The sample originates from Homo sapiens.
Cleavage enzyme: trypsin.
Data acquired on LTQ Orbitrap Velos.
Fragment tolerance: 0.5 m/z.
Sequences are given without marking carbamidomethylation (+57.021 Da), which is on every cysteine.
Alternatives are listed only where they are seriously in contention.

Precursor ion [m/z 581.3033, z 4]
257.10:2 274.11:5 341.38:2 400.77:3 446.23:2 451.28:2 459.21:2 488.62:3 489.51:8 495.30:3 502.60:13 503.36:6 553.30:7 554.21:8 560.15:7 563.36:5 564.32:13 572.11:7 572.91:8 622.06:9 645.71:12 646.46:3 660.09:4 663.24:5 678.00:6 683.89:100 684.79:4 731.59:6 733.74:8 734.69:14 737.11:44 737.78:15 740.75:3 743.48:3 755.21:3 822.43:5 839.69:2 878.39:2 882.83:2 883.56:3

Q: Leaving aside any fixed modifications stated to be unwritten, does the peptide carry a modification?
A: Yes, it has a SILAC label on K9 and a heavy SILAC label on R21.

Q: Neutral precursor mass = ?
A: 2321.184 Da, obtained as 4 × (m/z − 1.00728).

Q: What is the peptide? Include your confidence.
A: ICNAVSPDK[+4.0251]DVDGFHVINVGR[+6.0201]
ID confidence: 99%
Not ruled out: nothing close

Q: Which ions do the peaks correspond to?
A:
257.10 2 none
274.11 5 b2
341.38 2 none
400.77 3 none
446.23 2 none
451.28 2 y4
459.21 2 b4
488.62 3 none
489.51 8 none
495.30 3 b9++
502.60 13 y9++
503.36 6 none
553.30 7 none
554.21 8 none
560.15 7 none
563.36 5 none
564.32 13 y5
572.11 7 none
572.91 8 none
622.06 9 y17+++
645.71 12 y18+++
646.46 3 none
660.09 4 b12++
663.24 5 none
678.00 6 none
683.89 100 y19+++
684.79 4 none
731.59 6 none
733.74 8 y13++
734.69 14 none
737.11 44 y20+++
737.78 15 none
740.75 3 none
743.48 3 none
755.21 3 none
822.43 5 none
839.69 2 y15++
878.39 2 none
882.83 2 none
883.56 3 none